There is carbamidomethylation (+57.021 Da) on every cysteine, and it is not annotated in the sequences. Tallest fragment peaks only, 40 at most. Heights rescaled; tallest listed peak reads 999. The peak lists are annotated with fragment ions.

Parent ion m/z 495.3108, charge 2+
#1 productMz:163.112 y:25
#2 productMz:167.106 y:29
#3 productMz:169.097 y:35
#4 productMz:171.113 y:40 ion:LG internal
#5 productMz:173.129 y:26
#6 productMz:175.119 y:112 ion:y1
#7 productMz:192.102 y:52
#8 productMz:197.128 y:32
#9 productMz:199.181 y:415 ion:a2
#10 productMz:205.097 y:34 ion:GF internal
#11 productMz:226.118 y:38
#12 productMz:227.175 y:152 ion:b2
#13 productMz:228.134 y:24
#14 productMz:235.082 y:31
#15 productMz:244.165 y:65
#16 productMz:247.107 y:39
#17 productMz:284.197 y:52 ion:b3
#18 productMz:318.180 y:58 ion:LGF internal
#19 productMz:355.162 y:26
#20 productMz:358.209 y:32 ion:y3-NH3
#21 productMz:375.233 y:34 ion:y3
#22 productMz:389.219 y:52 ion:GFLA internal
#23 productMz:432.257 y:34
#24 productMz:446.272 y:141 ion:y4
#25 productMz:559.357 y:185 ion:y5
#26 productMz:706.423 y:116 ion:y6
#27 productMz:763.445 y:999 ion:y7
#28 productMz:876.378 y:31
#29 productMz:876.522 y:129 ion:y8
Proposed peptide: LLGFLALSR (firm, 99%)
Chemical formula: C47H80N12O11 | Bond coverage: 7 of 8 | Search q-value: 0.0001

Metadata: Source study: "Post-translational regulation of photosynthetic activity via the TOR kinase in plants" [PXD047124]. The biological material was derived from Nicotiana benthamiana. Conditions of this sample: material: leaf; treatment: biotin labelling; extract: streptavidin enrichment of biotinylated proteins. The digestion used trypsin. Fragmentation: HCD; instrument: Q Exactive.